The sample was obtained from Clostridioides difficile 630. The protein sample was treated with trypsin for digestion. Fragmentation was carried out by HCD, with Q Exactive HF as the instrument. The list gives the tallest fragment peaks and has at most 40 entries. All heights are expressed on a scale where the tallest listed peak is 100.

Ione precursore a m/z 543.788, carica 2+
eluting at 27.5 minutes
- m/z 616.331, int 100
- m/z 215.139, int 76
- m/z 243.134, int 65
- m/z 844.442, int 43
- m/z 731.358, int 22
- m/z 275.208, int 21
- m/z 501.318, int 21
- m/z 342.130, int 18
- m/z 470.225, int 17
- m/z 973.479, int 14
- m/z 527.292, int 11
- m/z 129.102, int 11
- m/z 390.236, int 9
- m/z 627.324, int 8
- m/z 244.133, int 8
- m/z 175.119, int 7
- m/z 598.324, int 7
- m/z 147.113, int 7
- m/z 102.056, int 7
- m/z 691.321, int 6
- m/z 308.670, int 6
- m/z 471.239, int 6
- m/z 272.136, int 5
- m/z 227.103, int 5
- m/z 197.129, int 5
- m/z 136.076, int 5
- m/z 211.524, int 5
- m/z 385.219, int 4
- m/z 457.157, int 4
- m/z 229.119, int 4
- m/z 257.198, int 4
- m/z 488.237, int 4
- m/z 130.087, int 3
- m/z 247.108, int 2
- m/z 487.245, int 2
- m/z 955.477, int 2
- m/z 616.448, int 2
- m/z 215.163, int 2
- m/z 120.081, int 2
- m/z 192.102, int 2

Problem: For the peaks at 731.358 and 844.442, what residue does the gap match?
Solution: Gap 113.084: leucine or isoleucine (L/I), residue mass 113.084.

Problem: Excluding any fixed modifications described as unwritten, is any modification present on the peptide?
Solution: No modification to report.

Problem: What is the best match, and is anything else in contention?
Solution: LEIDPEDKK
Confidence: 99%
Close rivals: -

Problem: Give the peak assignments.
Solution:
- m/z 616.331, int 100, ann y5
- m/z 215.139, int 76, ann a2
- m/z 243.134, int 65, ann b2
- m/z 844.442, int 43, ann y7
- m/z 731.358, int 22, ann y6
- m/z 275.208, int 21, ann y2
- m/z 501.318, int 21, ann ?
- m/z 342.130, int 18, ann internal DPE
- m/z 470.225, int 17, ann internal PEDK
- m/z 973.479, int 14, ann y8
- m/z 527.292, int 11, ann ?
- m/z 129.102, int 11, ann y1-H2O
- m/z 390.236, int 9, ann y3
- m/z 627.324, int 8, ann ?
- m/z 244.133, int 8, ann ?
- m/z 175.119, int 7, ann ?
- m/z 598.324, int 7, ann y5-H2O
- m/z 147.113, int 7, ann y1
- m/z 102.056, int 7, ann imm. E
- m/z 691.321, int 6, ann ?
- m/z 308.670, int 6, ann y5²⁺
- m/z 471.239, int 6, ann ?
- m/z 272.136, int 5, ann ?
- m/z 227.103, int 5, ann internal PE
- m/z 197.129, int 5, ann ?
- m/z 136.076, int 5, ann ?
- m/z 211.524, int 5, ann ?
- m/z 385.219, int 4, ann ?
- m/z 457.157, int 4, ann internal DPED
- m/z 229.119, int 4, ann internal ID
- m/z 257.198, int 4, ann y2-H2O
- m/z 488.237, int 4, ann ?
- m/z 130.087, int 3, ann y1-NH3
- m/z 247.108, int 2, ann ?
- m/z 487.245, int 2, ann y8²⁺
- m/z 955.477, int 2, ann y8-H2O
- m/z 616.448, int 2, ann ?
- m/z 215.163, int 2, ann ?
- m/z 120.081, int 2, ann ?
- m/z 192.102, int 2, ann ?

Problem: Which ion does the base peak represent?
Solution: The annotation at m/z 616.331 is y5, which stands for the last 5 residues (PEDKK), charge 1+.

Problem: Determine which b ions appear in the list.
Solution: b2.

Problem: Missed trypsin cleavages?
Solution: The sequence shows 1: after K8.

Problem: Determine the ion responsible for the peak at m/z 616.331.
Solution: m/z 616.331 is identified as y5, representing the last 5 residues (PEDKK), charge 1+.